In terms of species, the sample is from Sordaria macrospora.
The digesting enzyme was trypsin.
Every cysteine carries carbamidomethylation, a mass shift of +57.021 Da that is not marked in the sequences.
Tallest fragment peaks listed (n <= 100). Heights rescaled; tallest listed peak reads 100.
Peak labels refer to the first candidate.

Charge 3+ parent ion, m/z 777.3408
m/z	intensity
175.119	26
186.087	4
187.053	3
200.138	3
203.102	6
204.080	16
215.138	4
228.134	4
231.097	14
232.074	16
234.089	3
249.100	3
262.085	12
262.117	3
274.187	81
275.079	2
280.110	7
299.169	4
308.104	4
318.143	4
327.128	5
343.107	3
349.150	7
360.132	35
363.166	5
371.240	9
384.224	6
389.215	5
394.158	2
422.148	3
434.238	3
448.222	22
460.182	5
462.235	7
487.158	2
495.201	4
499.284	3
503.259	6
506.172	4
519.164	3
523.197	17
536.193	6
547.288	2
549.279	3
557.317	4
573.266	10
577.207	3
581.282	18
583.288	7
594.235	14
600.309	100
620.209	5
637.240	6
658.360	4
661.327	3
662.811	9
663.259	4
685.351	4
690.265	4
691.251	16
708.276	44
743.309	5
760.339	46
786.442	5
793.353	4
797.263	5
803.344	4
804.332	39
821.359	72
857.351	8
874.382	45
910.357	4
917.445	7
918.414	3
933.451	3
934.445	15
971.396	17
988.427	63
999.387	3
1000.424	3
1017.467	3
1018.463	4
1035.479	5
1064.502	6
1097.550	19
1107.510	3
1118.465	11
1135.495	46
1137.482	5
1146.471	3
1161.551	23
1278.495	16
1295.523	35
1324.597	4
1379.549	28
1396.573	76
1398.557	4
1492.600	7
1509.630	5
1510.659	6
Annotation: 175.119 (y1), 274.187 (y2), 389.215 (y3), 503.259 (y4), 600.309 (y5), 760.339 (y6), 874.382 (y7), 988.427 (y8), 1135.495 (y9), 1295.523 (y10), 1396.573 (y11), 232.074 (b2), 360.132 (b3), 523.197 (b4), 594.235 (b5), 708.276 (b6), 821.359 (b7), 934.445 (b8), 583.288 (y5-NH3), 743.309 (y6-NH3), 857.351 (y7-NH3), 971.396 (y8-NH3), 1118.465 (y9-NH3), 1278.495 (y10-NH3), 1379.549 (y11-NH3), 343.107 (b3-NH3), 506.172 (b4-NH3), 577.207 (b5-NH3), 690.265 (b6-H2O), 691.251 (b6-NH3), 803.344 (b7-H2O), 804.332 (b7-NH3), 1018.463 (b9-NH3), 204.080 (a2), 495.201 (a4), 186.087 (int(AN)), 200.138 (int(NI-CO)), 215.138 (int(IT)), 228.134 (int(NI)), 234.089 (int(TC-CO)), 262.085 (int(TC)), 262.117 (int(FN)), 275.079 (int(NC)), 280.110 (int(CF-CO)), 299.169 (int(ANI)), 308.104 (int(CF)), 327.128 (int(PND)), 349.150 (int(YAN)), 363.166 (int(AQY)), 422.148 (int(CFN)), 462.235 (int(YANI)), 487.158 (int(CPND)), 536.193 (int(CFNN))
Leading candidate: CAQYANIITCFNNCPNDVR
Confidence in the match: high
Other candidates: none
PTMs: only the fixed ones
Calculated mass: 2329.0038 Da
Error: -1.4 ppm
Bond coverage: 17 of 18
Species: Sordaria macrospora
Observed mass: 2329.001 Da
Order not shown by the fragments: C1-A2
Probably mixed in: TEYPM[Oxidation]MQTWPVR (2+), giving 231.097 (b2), 371.240 (y3), 394.158 (b3), 557.317 (y4), 1064.502 (y8), 1161.551 (y9)